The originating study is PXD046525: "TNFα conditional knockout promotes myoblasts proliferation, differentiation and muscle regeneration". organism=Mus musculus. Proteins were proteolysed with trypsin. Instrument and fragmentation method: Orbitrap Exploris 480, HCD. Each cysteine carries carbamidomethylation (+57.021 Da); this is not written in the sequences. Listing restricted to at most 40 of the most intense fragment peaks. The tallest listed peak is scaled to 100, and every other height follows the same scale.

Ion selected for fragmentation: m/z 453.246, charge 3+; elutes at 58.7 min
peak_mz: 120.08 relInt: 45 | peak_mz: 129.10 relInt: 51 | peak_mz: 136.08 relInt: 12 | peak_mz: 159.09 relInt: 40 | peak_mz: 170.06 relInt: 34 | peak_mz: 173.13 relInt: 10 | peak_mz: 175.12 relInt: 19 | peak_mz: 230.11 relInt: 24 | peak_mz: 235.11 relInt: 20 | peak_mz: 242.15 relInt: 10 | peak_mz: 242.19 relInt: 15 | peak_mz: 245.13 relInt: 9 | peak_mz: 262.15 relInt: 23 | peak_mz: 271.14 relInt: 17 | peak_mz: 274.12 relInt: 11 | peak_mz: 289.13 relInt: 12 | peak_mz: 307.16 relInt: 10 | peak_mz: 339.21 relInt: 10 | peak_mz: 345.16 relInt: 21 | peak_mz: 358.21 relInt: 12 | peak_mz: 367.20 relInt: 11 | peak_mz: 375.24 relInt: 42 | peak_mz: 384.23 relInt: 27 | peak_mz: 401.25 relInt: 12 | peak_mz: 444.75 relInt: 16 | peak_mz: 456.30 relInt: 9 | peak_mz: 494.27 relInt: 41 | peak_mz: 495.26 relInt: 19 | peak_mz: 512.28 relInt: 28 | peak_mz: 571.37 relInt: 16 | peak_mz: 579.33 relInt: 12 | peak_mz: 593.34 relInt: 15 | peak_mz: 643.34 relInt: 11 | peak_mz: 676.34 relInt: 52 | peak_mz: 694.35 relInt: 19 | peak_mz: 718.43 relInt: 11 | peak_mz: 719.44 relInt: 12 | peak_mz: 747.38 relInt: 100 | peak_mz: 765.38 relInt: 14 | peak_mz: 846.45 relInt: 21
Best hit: no confident match
Precursor neutral mass: 1356.716 Da